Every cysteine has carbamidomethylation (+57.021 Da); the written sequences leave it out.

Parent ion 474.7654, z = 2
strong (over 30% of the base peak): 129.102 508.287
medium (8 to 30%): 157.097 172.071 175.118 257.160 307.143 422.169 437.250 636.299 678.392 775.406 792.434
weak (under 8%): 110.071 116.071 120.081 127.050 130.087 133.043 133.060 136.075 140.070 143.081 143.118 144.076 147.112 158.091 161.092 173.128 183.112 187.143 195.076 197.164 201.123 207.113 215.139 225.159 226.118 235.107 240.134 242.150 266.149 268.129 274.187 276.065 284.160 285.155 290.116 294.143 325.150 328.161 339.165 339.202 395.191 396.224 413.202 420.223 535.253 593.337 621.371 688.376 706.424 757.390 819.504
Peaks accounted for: {"175.118": "y_1 +R", "274.187": "y_2 +V", "437.250": "y_3 +Y", "508.287": "y_4 +A", "621.371": "y_5 +I", "678.392": "y_6 +G", "792.434": "y_7 +N", "157.097": "b_2 +GV", "328.161": "b_4 +NG", "158.091": "y_1-NH3", "257.160": "y_2-NH3", "420.223": "y_3-NH3", "775.406": "y_7-NH3", "757.390": "b_8-NH3", "129.102": "a_2", "144.076": "NG-CO internal", "172.071": "NG internal", "207.113": "AY-CO internal", "235.107": "AY internal", "242.150": "GIA internal", "285.155": "NGI internal", "136.075": "immonium Y"}
Top candidate: GVNGIAYVR (0.99)
Mods: none
Precursor mass error: -2.8 ppm
Explained intensity: 63%
Cleavages seen: 7 of 8

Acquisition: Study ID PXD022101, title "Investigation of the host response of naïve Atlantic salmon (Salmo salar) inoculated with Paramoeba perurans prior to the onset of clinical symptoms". organism=Salmo salar. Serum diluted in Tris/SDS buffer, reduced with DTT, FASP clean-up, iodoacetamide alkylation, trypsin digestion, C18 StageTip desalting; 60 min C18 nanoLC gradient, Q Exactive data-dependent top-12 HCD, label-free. The sample: material: blood serum. Proteins were digested with trypsin. Measured on Q Exactive (HCD).